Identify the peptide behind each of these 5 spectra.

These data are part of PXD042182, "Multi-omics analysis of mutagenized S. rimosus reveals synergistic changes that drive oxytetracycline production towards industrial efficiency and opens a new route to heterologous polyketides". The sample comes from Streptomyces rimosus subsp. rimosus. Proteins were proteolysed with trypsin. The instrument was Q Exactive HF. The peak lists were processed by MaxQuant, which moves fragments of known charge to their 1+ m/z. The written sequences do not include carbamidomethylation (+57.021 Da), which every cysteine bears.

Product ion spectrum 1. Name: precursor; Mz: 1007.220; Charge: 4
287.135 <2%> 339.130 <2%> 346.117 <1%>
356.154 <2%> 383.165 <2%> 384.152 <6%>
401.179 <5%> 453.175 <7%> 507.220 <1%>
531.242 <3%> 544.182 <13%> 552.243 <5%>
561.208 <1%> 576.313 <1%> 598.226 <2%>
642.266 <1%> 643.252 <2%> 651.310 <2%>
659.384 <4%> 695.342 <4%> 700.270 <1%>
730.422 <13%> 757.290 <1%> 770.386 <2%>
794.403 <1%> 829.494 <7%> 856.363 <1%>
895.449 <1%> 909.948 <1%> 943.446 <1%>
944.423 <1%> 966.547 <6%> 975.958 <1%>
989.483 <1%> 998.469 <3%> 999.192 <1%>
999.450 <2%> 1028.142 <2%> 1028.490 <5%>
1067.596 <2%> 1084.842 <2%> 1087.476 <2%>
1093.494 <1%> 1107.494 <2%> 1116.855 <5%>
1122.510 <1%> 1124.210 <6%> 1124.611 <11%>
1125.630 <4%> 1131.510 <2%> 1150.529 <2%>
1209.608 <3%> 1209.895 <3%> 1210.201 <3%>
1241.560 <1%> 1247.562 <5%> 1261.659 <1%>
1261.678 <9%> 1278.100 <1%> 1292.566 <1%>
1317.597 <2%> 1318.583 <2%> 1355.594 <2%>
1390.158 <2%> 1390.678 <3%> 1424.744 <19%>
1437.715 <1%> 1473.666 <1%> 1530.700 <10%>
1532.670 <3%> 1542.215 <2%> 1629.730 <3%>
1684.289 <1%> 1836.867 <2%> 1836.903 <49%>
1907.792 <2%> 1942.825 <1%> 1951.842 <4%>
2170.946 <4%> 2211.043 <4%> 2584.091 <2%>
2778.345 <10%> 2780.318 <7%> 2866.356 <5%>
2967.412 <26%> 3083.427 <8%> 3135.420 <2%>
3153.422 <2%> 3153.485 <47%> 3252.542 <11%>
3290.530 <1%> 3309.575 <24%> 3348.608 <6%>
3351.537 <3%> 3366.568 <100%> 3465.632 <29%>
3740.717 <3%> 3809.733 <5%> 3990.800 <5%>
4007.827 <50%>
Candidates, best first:
  QSANCVGGVADTSPGAWRPYDPAEDYHGTHVAGTIAAAR (confident, 99%)
Calculated mass: 4024.8511 Da
Protein match: Thermophilic serine proteinase (SRIMR7_31970, A0ABY3Z8Z8)
Location: 206-244
Species: Streptomyces rimosus
Explained peaks: [(659.384, "y7"), (730.422, "y8"), (829.494, "y9"), (966.547, "y10"), (1067.596, "y11"), (1124.611, "y12"), (1261.678, "y13"), (1424.744, "y14"), (770.386, "y15^2+"), (1836.903, "y18"), (651.310, "y19^3+"), (1390.158, "y26^2+"), (2866.356, "y27"), (2967.412, "y28"), (1028.142, "y29^3+"), (3153.485, "y30"), (3252.542, "y31"), (1084.842, "y31^3+"), (3309.575, "y32"), (3366.568, "y33"), (3465.632, "y34"), (287.135, "b3"), (401.179, "b4"), (561.208, "b5"), (944.423, "b10"), (909.948, "y18-H2O^2+"), (3135.420, "y30-H2O"), (3348.608, "y33-H2O"), (383.165, "b4-H2O"), (384.152, "b4-NH3"), (544.182, "b5-NH3"), (642.266, "b6-H2O"), (643.252, "b6-NH3"), (700.270, "b7-NH3"), (757.290, "b8-NH3"), (856.363, "b9-NH3"), (2584.091, "b25-H2O"), (1292.566, "b25-H2O^2+"), (346.117, "int ANC"), (1028.490, "y29^3+ iso1"), (1125.630, "y12 iso1"), (1390.678, "y26^2+ iso1")]

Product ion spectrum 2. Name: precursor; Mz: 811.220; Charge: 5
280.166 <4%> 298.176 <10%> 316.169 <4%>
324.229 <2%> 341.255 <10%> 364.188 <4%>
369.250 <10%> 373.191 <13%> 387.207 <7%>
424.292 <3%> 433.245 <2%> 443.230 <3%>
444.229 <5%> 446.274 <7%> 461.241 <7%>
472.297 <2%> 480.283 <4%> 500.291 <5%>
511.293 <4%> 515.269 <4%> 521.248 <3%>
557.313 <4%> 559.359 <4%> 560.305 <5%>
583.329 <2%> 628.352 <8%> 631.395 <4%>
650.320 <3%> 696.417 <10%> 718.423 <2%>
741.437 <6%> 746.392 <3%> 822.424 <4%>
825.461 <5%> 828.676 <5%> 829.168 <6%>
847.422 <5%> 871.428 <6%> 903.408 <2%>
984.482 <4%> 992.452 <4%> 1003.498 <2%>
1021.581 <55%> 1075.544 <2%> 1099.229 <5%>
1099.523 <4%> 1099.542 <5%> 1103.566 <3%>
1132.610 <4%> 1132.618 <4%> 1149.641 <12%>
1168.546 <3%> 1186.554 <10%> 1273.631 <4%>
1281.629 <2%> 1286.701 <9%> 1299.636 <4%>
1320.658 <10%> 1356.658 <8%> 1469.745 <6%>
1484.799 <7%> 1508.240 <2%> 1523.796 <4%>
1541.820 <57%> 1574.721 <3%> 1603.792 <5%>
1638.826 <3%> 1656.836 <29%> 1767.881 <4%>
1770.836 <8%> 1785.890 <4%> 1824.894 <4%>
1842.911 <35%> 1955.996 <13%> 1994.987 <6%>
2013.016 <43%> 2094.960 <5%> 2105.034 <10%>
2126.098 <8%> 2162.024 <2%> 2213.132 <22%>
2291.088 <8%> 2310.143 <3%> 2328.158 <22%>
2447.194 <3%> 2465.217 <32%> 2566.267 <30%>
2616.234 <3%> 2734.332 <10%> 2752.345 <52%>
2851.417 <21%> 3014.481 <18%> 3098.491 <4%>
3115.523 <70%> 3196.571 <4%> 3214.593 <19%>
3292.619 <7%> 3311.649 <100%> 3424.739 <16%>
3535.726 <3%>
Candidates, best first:
  LAALMQLPVTYVWTHDSIGLGEDGPTHQPVEHLSALR (confident, 99%)
Calculated mass: 4051.0626 Da
Protein match: Transketolase (tkt, A0ABY3Z9W4)
Location: 471-507
Species: Streptomyces rimosus
Explained peaks: [(446.274, "y4"), (559.359, "y5"), (696.417, "y6"), (825.461, "y7"), (1021.581, "y9"), (511.293, "y9^2+"), (1149.641, "y10"), (1286.701, "y11"), (1484.799, "y13"), (1541.820, "y14"), (1656.836, "y15"), (1785.890, "y16"), (1842.911, "y17"), (1955.996, "y18"), (2013.016, "y19"), (2126.098, "y20"), (2213.132, "y21"), (2328.158, "y22"), (2465.217, "y23"), (2566.267, "y24"), (2752.345, "y25"), (2851.417, "y26"), (3014.481, "y27"), (3115.523, "y28"), (3214.593, "y29"), (3311.649, "y30"), (3424.739, "y31"), (369.250, "b4"), (500.291, "b5"), (628.352, "b6"), (741.437, "b7"), (1132.610, "y10-NH3"), (1638.826, "y15-H2O"), (1767.881, "y16-H2O"), (1824.894, "y17-H2O"), (2310.143, "y22-H2O"), (2447.194, "y23-H2O"), (2734.332, "y25-H2O"), (3098.491, "y28-NH3"), (3196.571, "y29-H2O"), (341.255, "a4"), (472.297, "a5"), (280.166, "int PVT-H2O"), (298.176, "int PVT"), (316.169, "int ALM"), (364.188, "int VTY"), (373.191, "int LMQ"), (387.207, "int VWT"), (444.229, "int ALMQ"), (461.241, "int PVTY"), (560.305, "int PVTYV"), (746.392, "int PVTYVW")]

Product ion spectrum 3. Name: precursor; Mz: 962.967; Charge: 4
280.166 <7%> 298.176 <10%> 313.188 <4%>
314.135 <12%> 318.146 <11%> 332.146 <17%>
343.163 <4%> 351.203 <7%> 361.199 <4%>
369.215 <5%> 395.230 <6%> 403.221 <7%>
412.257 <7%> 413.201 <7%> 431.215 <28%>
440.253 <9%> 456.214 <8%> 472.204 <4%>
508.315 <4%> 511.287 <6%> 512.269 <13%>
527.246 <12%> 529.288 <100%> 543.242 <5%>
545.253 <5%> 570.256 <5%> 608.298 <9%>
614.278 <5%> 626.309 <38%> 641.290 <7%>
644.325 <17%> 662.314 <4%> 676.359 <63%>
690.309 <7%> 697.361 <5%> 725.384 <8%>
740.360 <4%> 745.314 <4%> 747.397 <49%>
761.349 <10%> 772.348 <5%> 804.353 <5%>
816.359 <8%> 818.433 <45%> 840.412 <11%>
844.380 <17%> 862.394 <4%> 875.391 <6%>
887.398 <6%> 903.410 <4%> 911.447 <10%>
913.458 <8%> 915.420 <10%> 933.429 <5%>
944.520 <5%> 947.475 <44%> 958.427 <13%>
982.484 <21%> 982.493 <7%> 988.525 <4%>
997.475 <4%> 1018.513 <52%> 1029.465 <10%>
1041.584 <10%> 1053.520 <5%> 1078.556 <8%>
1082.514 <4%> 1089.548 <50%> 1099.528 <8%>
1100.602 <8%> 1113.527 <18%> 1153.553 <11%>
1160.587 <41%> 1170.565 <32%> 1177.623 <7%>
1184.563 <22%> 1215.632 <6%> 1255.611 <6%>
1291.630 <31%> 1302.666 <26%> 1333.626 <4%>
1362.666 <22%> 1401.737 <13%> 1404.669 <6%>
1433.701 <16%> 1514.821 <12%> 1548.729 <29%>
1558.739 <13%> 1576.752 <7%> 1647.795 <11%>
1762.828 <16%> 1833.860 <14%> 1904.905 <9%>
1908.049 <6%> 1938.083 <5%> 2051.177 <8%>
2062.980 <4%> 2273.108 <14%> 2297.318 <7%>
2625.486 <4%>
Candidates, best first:
  TTEVVNPATGEAYATAPLSAAADVDAAMAAAEAAFPAWR (confident, 98%)
Calculated mass: 3847.8363 Da
Protein match: Gamma-aminobutyraldehyde dehydrogenase (prr2, A0ABY3Z2F9)
Location: 24-62
Species: Streptomyces rimosus
Explained peaks: [(361.199, "y2"), (529.288, "y4"), (676.359, "y5"), (747.397, "y6"), (818.433, "y7"), (947.475, "y8"), (1018.513, "y9"), (1089.548, "y10"), (1160.587, "y11"), (1291.630, "y12"), (1362.666, "y13"), (1433.701, "y14"), (1548.729, "y15"), (1647.795, "y16"), (1762.828, "y17"), (1833.860, "y18"), (1904.905, "y19"), (2062.980, "y21"), (2273.108, "y23"), (332.146, "b3"), (431.215, "b4"), (644.325, "b6"), (913.458, "b9"), (1099.528, "b11"), (1170.565, "b12"), (1333.626, "b13"), (1404.669, "b14"), (1576.752, "b16"), (314.135, "b3-H2O"), (413.201, "b4-H2O"), (512.269, "b5-H2O"), (626.309, "b6-H2O"), (1558.739, "b16-H2O"), (403.221, "a4"), (280.166, "int PLS-H2O"), (298.176, "int PLS"), (313.188, "int VVN"), (343.163, "int AAAE"), (369.215, "int APLS"), (440.253, "int PLSAA"), (456.214, "int PATGE"), (511.287, "int PLSAAA"), (527.246, "int PATGEA")]

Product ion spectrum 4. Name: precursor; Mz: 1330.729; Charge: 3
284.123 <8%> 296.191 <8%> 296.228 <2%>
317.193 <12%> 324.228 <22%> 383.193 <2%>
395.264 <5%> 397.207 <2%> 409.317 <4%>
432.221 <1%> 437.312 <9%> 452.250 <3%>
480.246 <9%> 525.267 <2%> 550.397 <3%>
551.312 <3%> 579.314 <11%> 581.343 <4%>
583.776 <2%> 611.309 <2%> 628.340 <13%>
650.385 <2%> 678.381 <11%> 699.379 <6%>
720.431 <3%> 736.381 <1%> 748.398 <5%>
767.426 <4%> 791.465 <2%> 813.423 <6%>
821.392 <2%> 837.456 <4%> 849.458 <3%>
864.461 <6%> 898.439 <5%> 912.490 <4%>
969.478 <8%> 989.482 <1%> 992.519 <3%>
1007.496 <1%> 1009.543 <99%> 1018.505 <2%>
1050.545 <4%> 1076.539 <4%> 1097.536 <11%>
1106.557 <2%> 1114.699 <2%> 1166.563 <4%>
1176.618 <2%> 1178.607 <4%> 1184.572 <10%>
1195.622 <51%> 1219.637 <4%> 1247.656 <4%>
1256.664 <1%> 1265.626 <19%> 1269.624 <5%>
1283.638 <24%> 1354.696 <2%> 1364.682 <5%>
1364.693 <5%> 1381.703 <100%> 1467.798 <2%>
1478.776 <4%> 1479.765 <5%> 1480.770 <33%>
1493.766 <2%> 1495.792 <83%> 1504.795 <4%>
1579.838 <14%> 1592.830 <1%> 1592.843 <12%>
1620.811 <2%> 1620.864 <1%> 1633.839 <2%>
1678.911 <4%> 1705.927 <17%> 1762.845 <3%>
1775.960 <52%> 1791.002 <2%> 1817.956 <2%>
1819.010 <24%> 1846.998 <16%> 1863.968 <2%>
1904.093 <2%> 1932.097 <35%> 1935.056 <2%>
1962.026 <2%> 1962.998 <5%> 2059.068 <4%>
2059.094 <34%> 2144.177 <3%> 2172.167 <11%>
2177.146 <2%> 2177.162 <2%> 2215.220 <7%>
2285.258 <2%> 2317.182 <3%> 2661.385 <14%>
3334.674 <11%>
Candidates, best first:
  LYGEAINHAQSVVLPLLLPDAPVVVWWPVNAPVDAAR (confident, 99%)
Calculated mass: 3989.1567 Da
Protein match: Glucose-6-phosphate dehydrogenase subunit (SRIMR7_31465, A0ABY3Z8Q1)
Location: 101-137
Species: Streptomyces rimosus
Explained peaks: [(317.193, "y3"), (432.221, "y4"), (628.340, "y6"), (699.379, "y7"), (813.423, "y8"), (912.490, "y9"), (1009.543, "y10"), (1195.622, "y11"), (1381.703, "y12"), (1480.770, "y13"), (1579.838, "y14"), (1678.911, "y15"), (1775.960, "y16"), (1846.998, "y17"), (1962.026, "y18"), (2059.068, "y19"), (2172.167, "y20"), (2285.258, "y21"), (898.439, "b8"), (969.478, "b9"), (1097.536, "b10"), (1184.572, "b11"), (1283.638, "b12"), (1495.792, "b14"), (748.398, "b14^2+"), (1592.843, "b15"), (1705.927, "b16"), (1819.010, "b17"), (1932.097, "b18"), (2144.177, "b20"), (2215.220, "b21"), (611.309, "y6-NH3"), (992.519, "y10-NH3"), (1364.682, "y12-NH3"), (1166.563, "b11-H2O"), (1265.626, "b12-H2O"), (1364.693, "b13-H2O"), (1478.776, "b14-NH3"), (1467.798, "a14"), (1791.002, "a17"), (1904.093, "a18"), (284.123, "int PDA"), (324.228, "int LPL"), (383.193, "int DAPV"), (395.264, "int PVVV"), (397.207, "int LPDA"), (437.312, "int LPLL"), (480.246, "int PDAPV"), (579.314, "int PDAPVV"), (581.343, "int PVVVW"), (767.426, "int PVVVWW"), (1479.765, "b14-NH3 iso1")]

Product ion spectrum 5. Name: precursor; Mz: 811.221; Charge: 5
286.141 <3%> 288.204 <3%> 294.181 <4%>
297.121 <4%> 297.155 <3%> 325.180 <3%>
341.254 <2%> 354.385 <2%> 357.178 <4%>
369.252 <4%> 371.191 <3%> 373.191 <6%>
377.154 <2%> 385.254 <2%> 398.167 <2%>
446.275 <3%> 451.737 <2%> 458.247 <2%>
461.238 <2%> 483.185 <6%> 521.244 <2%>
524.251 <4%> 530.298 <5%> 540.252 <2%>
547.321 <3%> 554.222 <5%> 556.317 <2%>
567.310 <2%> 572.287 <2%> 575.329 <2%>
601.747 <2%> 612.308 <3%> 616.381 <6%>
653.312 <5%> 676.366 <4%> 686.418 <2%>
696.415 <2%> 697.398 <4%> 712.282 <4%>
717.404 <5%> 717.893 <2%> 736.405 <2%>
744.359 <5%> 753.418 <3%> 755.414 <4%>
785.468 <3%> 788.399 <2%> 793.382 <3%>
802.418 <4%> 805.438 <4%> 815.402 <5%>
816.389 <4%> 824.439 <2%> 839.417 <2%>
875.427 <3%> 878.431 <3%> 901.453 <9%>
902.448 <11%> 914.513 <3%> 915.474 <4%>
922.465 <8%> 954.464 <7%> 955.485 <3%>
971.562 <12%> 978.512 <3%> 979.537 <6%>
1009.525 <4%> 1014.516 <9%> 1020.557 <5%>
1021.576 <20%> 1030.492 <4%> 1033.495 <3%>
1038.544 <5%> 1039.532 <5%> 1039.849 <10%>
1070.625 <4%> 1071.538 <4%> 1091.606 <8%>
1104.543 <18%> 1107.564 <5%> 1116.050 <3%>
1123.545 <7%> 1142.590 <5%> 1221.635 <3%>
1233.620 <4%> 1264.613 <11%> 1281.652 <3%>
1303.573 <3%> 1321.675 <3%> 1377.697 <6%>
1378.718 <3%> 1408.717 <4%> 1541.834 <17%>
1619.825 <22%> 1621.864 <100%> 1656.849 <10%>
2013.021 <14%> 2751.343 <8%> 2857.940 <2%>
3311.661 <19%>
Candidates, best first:
  LAALMQLPVTYVWTHDSIGLGEDGPTHQPVEHLSALR (probable, 90%)
Calculated mass: 4051.0626 Da
Protein match: Transketolase (tkt, A0ABY3Z9W4)
Location: 471-507
Species: Streptomyces rimosus
Explained peaks: [(288.204, "y2"), (446.275, "y4"), (696.415, "y6"), (1021.576, "y9"), (575.329, "y10^2+"), (1541.834, "y14"), (1656.849, "y15"), (978.512, "y18^2+"), (2013.021, "y19"), (3311.661, "y30"), (1104.543, "y30^3+"), (369.252, "b4"), (1020.557, "b18^2+"), (955.485, "b17-NH3^2+"), (341.254, "a4"), (357.178, "int GLGE"), (373.191, "int LMQ"), (461.238, "int PVTY")]